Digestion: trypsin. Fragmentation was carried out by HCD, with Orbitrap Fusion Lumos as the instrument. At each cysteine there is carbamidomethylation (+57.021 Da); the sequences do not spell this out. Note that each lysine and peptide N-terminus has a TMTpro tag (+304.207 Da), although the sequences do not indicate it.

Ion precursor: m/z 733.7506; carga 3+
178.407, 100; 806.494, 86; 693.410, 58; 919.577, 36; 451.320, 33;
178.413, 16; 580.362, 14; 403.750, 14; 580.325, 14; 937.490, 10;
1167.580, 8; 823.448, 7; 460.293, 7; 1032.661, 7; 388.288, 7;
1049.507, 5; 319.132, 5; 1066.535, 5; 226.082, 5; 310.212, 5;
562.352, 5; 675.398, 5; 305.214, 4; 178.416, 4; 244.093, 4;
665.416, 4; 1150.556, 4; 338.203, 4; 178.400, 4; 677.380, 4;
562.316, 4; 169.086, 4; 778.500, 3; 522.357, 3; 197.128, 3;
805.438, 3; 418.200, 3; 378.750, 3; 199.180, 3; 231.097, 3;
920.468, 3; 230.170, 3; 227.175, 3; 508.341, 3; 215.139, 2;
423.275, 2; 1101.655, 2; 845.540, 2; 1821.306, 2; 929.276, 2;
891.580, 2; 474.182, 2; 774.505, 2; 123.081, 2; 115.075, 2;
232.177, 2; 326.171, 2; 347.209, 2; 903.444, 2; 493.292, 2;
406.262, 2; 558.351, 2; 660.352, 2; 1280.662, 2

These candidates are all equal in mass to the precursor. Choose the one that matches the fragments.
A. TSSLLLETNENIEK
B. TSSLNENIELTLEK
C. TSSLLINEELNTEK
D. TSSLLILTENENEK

The answer is TSSLLILTENENEK, option D.

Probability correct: 99%
Fragment ions: {"197.13": "internal-LT-H2O", "199.18": "internal-LL-CO", "215.14": "internal-LT", "226.08": "internal-EN-H2O", "227.18": "internal-LL", "231.10": "internal-TE", "244.09": "internal-EN", "305.21": "intact tag", "406.26": "b1", "451.32": "y1", "474.18": "internal-TENE", "493.29": "b2", "562.32": "b3-H2O", "562.35": "y2-H2O", "580.33": "b3", "580.36": "y2", "665.42": "a4", "675.40": "b4-H2O", "677.38": "y3-NH3", "693.41": "b4", "778.50": "a5", "805.44": "y4-H2O", "806.49": "b5", "823.45": "y4", "891.58": "a6", "919.58": "b6", "920.47": "y5-NH3", "937.49": "y5", "1032.66": "b7", "1049.51": "y6-NH3", "1066.54": "y6", "1150.56": "y7-NH3", "1167.58": "y7", "1280.66": "y8"}